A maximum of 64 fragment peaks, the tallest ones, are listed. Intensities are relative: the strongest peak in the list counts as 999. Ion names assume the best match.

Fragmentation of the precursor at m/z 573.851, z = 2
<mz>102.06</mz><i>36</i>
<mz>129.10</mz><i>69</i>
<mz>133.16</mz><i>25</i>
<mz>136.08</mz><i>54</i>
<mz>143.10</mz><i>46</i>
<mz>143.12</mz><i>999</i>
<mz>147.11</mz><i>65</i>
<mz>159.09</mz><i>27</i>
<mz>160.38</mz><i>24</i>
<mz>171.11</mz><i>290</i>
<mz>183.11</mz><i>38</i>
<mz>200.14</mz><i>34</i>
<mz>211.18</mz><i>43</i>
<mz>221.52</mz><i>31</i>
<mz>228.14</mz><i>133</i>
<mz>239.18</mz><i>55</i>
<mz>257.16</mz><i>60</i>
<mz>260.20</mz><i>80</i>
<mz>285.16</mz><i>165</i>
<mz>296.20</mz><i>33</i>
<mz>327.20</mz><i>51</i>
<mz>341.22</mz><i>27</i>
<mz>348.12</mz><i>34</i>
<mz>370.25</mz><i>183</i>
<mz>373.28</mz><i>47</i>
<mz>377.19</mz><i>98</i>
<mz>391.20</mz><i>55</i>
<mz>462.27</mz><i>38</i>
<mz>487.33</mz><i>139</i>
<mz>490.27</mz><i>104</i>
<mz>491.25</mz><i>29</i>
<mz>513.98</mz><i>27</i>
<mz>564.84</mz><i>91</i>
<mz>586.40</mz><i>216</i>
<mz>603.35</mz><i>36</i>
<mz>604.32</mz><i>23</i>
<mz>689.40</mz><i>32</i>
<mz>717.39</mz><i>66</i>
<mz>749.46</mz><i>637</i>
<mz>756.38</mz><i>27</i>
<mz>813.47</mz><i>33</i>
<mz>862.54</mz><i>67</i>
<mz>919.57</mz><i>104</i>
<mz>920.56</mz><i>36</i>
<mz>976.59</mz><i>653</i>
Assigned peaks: 147.11 [y_1 +K], 260.20 [y_2 +L], 373.28 [y_3 +L], 487.33 [y_4 +N], 586.40 [y_5 +V], 749.46 [y_6 +Y], 919.57 [y_8 +GI], 976.59 [y_9 +G], 171.11 [b_2 +GL], 228.14 [b_3 +G], 285.16 [b_4 +G], 129.10 [y_1-H2O], 143.12 [a_2], 200.14 [a_3], 257.16 [a_4], 564.84 [parent-H2O++], 327.20 [VNL internal], 341.22 [NLL internal], 377.19 [YVN internal], 391.20 [GGIY internal], 490.27 [IYVN internal], 136.08 [Imm-Y]
Candidates, best first:
- GLGGIYVNLLK | 0.99
Modified residues: none | Molecular formula: C54H91N13O14 | Calculated mass: 1145.6808 Da | Intensity explained: 81% | Measured neutral mass: 1145.687 Da | Specificity: one end was not made by the enzyme | Residues whose order the peaks leave open: G1-L2

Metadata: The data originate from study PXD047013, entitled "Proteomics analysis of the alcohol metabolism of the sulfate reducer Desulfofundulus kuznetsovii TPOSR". Species sampled: Desulfofundulus sp. TPOSR. The sample: strain: TPOSR (DSM 110707); genome: GCF_011393055.1; material: cells; treatment: lactate (20 mM) as electron donor; time: mid-exponential phase. Peptides were generated by digestion with trypsin. Data were collected with HCD fragmentation on Orbitrap Exploris 480.